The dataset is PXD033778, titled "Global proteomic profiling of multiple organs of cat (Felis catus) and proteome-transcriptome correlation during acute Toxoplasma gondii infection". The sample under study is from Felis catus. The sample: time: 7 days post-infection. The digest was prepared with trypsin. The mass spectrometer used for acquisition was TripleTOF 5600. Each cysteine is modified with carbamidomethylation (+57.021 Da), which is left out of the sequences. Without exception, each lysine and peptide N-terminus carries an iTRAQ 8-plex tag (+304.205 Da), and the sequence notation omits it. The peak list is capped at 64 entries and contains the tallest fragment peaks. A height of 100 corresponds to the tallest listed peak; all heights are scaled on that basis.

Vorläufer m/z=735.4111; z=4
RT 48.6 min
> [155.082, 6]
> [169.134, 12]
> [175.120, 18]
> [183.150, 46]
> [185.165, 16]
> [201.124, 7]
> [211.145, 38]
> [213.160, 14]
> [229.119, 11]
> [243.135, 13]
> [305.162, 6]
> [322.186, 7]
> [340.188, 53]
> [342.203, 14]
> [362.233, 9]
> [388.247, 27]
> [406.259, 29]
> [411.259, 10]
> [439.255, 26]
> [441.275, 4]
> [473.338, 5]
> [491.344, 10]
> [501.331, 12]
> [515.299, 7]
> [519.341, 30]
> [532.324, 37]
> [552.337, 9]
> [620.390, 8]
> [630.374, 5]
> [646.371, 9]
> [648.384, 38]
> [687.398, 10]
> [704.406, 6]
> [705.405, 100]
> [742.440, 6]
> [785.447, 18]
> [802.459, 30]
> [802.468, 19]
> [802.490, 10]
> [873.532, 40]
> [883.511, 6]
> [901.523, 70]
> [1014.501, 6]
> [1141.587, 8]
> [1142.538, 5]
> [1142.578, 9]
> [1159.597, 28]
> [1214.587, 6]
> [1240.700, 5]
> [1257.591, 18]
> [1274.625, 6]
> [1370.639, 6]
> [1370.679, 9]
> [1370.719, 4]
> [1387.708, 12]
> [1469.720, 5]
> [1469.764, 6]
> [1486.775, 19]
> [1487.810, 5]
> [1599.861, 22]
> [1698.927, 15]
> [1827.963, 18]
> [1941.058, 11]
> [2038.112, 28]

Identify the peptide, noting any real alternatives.
* TLEGPVPLEVIVIDQNDNRPIFR (prob. 99%)

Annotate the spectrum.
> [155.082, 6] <int GP>
> [169.134, 12] <unassigned>
> [175.120, 18] <y1>
> [183.150, 46] <int PL-CO>
> [185.165, 16] <int VI-CO>
> [201.124, 7] <int EV-CO>
> [211.145, 38] <int PL>
> [213.160, 14] <int VI>
> [229.119, 11] <int EV>
> [243.135, 13] <int LE>
> [305.162, 6] <y2-NH3>
> [322.186, 7] <y2>
> [340.188, 53] <int PLE>
> [342.203, 14] <int LEV>
> [362.233, 9] <unassigned>
> [388.247, 27] <unassigned>
> [406.259, 29] <b1>
> [411.259, 10] <unassigned>
> [439.255, 26] <int VPLE>
> [441.275, 4] <unassigned>
> [473.338, 5] <unassigned>
> [491.344, 10] <a2>
> [501.331, 12] <b2-H2O>
> [515.299, 7] <y4-NH3>
> [519.341, 30] <b2>
> [532.324, 37] <y4>
> [552.337, 9] <int PLEVI>
> [620.390, 8] <a3>
> [630.374, 5] <b3-H2O>
> [646.371, 9] <unassigned>
> [648.384, 38] <b3>
> [687.398, 10] <b4-H2O>
> [704.406, 6] <unassigned>
> [705.405, 100] <b4>
> [742.440, 6] <unassigned>
> [785.447, 18] <y6-NH3>
> [802.459, 30] <b5>
> [802.468, 19] <y6>
> [802.490, 10] <unassigned>
> [873.532, 40] <a6>
> [883.511, 6] <b6-H2O>
> [901.523, 70] <b6>
> [1014.501, 6] <y8-NH3>
> [1141.587, 8] <y9-H2O>
> [1142.538, 5] <unassigned>
> [1142.578, 9] <y9-NH3>
> [1159.597, 28] <y9>
> [1214.587, 6] <unassigned>
> [1240.700, 5] <b9>
> [1257.591, 18] <y10-NH3>
> [1274.625, 6] <y10>
> [1370.639, 6] <unassigned>
> [1370.679, 9] <y11-NH3>
> [1370.719, 4] <unassigned>
> [1387.708, 12] <y11>
> [1469.720, 5] <unassigned>
> [1469.764, 6] <y12-NH3>
> [1486.775, 19] <y12>
> [1487.810, 5] <unassigned>
> [1599.861, 22] <y13>
> [1698.927, 15] <y14>
> [1827.963, 18] <y15>
> [1941.058, 11] <y16>
> [2038.112, 28] <y17>